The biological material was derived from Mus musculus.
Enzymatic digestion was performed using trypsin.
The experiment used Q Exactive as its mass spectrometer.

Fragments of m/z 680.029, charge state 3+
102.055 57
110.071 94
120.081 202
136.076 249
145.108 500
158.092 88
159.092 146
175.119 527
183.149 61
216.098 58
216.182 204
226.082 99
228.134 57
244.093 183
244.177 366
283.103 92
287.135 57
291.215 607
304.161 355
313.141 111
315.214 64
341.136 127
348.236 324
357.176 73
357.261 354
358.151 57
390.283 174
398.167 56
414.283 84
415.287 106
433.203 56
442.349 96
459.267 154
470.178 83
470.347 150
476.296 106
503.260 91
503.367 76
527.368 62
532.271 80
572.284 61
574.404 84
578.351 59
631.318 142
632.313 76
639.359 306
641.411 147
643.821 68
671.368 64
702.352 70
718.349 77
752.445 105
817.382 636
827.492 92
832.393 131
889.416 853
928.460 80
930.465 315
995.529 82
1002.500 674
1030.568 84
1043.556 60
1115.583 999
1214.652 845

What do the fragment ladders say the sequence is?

In neutral form, the 3+ precursor at m/z 680.029 has a mass of 2037.065 Da.

Take water plus a proton (19.018) as the start and read the y series from the C-terminus:
y1 291.215: +272.197 = K(+144.10)
y2 348.236: +57.021 = G
y3 476.296: +128.060 = Q
y4 639.359: +163.063 = Y
y5 752.445: +113.086 = L/I
y7 995.529: +243.084 = possibly D + Q, or E + N, or G + W
The whole peptide (MH+) lies 1042.54 above the last y ion, matching an open gap

Beginning at a proton (1.007), read the b ions from the N-terminus:
b ion 503.260: +502.253 = an open gap
b ion 631.318: +128.058 = Q
b ion 702.352: +71.034 = A
b ion 817.382: +115.030 = D
b ion 930.465: +113.083 = L/I
b ion 1043.556: +113.091 = L/I

So far the sequence reads {502.253}QADLL{243.084}LYQGK[+144.1021], with masses in place of the unread parts. L stands for leucine or isoleucine, which have the same mass.

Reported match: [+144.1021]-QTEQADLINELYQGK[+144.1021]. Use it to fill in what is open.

502.253 = [+144.1021]-QTE (calculated 502.251)
243.084 = NE (calculated 243.086)
Calculated mass 2037.062 Da; observed 2037.065 Da.

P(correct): 99%
Fragment assignments: Imm-E 102.055; Imm-Y 136.076; whole tag 145.108; y1 291.215; y2 348.236; int. INE 357.176; y3-17 459.267; y3 476.296; b3 503.260; b4 631.318; y4 639.359; b5 702.352; y5 752.445; b6 817.382; b7 930.465; y7 995.529; b8 1043.556